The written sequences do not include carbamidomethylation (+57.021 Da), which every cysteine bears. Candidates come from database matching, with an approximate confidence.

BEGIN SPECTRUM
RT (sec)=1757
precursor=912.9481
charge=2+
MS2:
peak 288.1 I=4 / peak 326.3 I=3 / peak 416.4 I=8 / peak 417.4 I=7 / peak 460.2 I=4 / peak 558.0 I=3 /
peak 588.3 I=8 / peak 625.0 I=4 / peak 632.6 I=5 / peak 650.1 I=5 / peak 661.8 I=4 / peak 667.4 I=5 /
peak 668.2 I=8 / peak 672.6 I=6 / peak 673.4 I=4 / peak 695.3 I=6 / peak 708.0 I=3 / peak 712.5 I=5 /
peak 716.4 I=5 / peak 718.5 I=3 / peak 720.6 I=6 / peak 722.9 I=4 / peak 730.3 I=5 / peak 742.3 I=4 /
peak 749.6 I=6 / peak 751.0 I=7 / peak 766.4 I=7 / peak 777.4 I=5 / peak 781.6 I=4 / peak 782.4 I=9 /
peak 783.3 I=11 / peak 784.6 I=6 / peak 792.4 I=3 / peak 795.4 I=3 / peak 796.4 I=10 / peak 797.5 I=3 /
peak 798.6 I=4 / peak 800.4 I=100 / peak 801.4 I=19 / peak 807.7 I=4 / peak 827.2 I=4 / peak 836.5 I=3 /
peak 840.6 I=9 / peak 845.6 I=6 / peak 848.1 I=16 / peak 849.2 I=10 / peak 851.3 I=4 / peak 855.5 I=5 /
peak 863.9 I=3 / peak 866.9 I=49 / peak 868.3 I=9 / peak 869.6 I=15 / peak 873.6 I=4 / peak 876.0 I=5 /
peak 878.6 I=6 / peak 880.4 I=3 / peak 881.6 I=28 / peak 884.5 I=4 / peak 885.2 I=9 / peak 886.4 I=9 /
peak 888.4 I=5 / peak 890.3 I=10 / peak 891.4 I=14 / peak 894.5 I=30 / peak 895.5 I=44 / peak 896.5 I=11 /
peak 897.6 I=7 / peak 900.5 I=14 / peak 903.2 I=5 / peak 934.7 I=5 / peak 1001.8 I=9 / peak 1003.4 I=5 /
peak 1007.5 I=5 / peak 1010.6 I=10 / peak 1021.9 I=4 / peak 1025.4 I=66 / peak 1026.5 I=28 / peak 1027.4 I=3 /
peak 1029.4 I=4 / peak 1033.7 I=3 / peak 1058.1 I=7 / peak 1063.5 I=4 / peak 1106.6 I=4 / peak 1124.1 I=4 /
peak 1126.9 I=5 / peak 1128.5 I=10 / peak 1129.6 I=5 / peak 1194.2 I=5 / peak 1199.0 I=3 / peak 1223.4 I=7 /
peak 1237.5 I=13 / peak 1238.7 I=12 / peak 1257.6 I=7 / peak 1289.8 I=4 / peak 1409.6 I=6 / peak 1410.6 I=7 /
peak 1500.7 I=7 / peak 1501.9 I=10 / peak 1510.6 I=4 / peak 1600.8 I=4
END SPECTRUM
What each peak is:
y3: 416.4
y5: 588.3
y7-H2O: 782.4
y7-NH3: 783.3
b7: 796.4
b7 M+1: 797.5
y7: 800.4
y7 M+1: 801.4
b9-H2O: 1007.5
b9: 1025.4
b9 M+1: 1026.5
y9: 1029.4
y10: 1128.5
y10 M+1: 1129.6
b11: 1237.5
b11 M+1: 1238.7
y11: 1257.6
b13: 1409.6
y13: 1500.7
Suggested sequence: PQVGWEVNDPDGDLRK 99%
Molecular formula: C79H121N23O27 | Bond coverage: 7 of 15 | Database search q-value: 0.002 | Neutral mass: 1823.882 Da | Termini: one end was not made by the enzyme

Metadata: Sample from Mycobacterium tuberculosis variant bovis BCG. Proteolysis was carried out with trypsin. The instrument in this experiment was LTQ Orbitrap Velos Pro. Fragment masses are of low resolution, good to about 0.5 m/z.